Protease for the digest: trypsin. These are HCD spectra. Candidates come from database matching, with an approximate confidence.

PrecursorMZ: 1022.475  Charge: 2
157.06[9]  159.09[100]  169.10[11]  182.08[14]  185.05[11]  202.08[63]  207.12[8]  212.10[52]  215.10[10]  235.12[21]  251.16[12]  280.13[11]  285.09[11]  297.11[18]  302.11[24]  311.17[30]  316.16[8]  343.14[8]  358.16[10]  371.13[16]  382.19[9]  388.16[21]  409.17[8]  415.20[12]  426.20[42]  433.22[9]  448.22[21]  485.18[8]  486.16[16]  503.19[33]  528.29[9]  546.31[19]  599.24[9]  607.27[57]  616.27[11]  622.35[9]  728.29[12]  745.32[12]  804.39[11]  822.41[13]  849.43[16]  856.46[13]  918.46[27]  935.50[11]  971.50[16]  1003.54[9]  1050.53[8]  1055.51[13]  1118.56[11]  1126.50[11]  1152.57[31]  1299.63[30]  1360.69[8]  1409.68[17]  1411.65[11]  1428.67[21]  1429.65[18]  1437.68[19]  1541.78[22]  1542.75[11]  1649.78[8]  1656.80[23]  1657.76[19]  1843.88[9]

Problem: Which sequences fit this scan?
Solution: SNWDLEFPHPTLPNVDY
P(correct): 0.99

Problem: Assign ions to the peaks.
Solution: 159.09 Imm-W, 182.08 y1, 185.05 b2-NH3, 202.08 b2, 207.12 internal PH-CO, 212.10 internal PN, 215.10 internal VD, 235.12 internal PH, 297.11 y2, 302.11 internal WD, 311.17 internal PNV, 358.16 internal DLE, 371.13 b3-NH3, 382.19 internal FPH, 388.16 b3, 415.20 internal WDL, 426.20 internal PNVD, 433.22 internal PHPT, 485.18 b4-H2O, 486.16 b4-NH3, 503.19 b4, 546.31 internal PHPTL, 599.24 b5-NH3, 607.27 y5, 616.27 b5, 622.35 internal PTLPNV, 728.29 b6-NH3, 745.32 b6, 918.46 y8, 1055.51 y9, 1126.50 b9, 1152.57 y10, 1299.63 y11, 1409.68 a12, 1411.65 y12-NH3, 1428.67 y12, 1437.68 b12, 1541.78 y13, 1656.80 y14

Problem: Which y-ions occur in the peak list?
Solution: y1, y2, y5, y8, y9, y10, y11, y12, y13 and y14.